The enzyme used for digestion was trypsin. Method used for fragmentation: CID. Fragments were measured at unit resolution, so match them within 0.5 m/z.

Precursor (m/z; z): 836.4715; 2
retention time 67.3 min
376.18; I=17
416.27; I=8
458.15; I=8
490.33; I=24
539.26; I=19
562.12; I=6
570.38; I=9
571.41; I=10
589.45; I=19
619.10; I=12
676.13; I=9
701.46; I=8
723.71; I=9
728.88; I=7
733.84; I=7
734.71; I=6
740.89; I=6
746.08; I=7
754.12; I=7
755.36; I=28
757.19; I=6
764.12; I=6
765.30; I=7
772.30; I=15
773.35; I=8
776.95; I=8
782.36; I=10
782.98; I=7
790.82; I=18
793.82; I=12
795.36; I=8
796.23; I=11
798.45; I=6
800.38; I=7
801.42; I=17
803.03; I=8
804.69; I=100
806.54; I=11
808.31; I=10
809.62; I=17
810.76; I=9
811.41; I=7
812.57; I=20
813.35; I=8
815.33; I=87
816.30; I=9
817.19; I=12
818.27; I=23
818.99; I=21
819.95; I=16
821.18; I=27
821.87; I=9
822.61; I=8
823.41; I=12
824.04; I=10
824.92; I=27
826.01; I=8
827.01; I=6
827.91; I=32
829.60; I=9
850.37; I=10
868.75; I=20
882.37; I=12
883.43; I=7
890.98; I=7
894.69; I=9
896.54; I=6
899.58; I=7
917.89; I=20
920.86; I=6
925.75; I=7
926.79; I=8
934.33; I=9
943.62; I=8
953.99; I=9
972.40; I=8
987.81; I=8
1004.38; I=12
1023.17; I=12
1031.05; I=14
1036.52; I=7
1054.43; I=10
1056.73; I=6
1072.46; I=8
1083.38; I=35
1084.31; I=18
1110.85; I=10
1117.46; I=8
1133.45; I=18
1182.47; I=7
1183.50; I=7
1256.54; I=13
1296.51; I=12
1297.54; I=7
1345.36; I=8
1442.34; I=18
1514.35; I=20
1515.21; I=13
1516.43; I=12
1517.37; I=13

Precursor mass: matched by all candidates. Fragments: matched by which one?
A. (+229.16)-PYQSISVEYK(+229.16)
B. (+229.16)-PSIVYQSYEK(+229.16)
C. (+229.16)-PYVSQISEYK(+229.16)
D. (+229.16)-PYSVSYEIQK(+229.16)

Best fit: C

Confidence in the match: 99%
Fragment annotation:
- y1, 376.18
- y2, 539.26
- y4, 755.36
- y7, 1083.38
- b2, 490.33
- b3, 589.45
- b5, 804.69
- b7, 1004.38
- b8, 1133.45
- b9, 1296.51
- b3-H2O, 571.41
- b6-H2O, 899.58
- parent-H2O 2+, 827.91
- y7 M+1, 1084.31
- b9 M+1, 1297.54